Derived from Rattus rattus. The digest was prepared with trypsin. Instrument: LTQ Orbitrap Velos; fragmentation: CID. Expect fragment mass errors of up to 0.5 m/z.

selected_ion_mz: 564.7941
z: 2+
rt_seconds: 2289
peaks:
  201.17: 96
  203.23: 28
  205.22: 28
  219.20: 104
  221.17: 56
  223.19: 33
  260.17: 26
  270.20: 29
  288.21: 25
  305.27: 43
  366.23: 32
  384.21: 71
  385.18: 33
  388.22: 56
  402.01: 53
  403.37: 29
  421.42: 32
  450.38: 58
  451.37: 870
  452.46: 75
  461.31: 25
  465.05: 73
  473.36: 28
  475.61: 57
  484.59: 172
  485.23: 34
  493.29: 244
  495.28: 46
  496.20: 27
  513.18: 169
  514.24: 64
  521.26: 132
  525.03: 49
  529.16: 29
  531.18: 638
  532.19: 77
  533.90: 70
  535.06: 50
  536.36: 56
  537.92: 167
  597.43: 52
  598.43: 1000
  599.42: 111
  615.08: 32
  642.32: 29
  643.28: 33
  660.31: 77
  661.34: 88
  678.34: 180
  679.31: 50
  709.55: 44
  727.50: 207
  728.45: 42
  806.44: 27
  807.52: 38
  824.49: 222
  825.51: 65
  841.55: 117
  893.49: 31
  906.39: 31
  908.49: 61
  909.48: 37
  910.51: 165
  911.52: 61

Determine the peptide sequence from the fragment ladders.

The precursor at m/z 564.7941 with charge 2+ has a neutral mass of 1127.574 Da.

y fragments, read from the C-terminus, starting with one water and one proton (19.018):
y1 451.37: +432.35 = K(+304.21)
y2 598.43: +147.06 = F
y3 727.50: +129.07 = E
y4 841.55: +114.05 = N
MH+ exceeds the last y ion by 287.03, corresponding to a gap consistent with M + R, or T + W

For the b series, read from the N-terminus and start from a proton (1.007):
b2 201.17: +200.16 = a gap consistent with A + E, or L/I + S, or T + V
b3 288.21: +87.04 = S
b5 531.18: +242.97 = a gap consistent with D + Q, or E + N, or G + W, or R + S
b6 678.34: +147.16 = F
MH+ - H2O - last b ion: 432.23 = K(+304.21)

These steps get as far as <200.16>SNEFK[iTRAQ8plex], leaving the gaps open.

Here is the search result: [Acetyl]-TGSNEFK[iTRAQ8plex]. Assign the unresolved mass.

200.16 = [Acetyl]-TG (calculated 200.080)
Whole peptide: calculated 1127.577 Da, measured 1127.574.

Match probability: 99%
Peak identities:
y1: 451.37
y2: 598.43
y3: 727.50
y4: 841.55
y6++: 493.29
b2: 201.17
b3: 288.21
b5: 531.18
b6: 678.34
y3-H2O: 709.55
y4-NH3: 824.49
y5-H2O: 910.51
b3-H2O: 270.20
b4-H2O: 384.21
b5-H2O: 513.18
b6-H2O: 660.31
b6-NH3: 661.34
a3: 260.17
y1 isotope: 452.46
b5 isotope: 532.19
y2 isotope: 599.42
b6 isotope: 679.31
y3 isotope: 728.45
y4-NH3 isotope: 825.51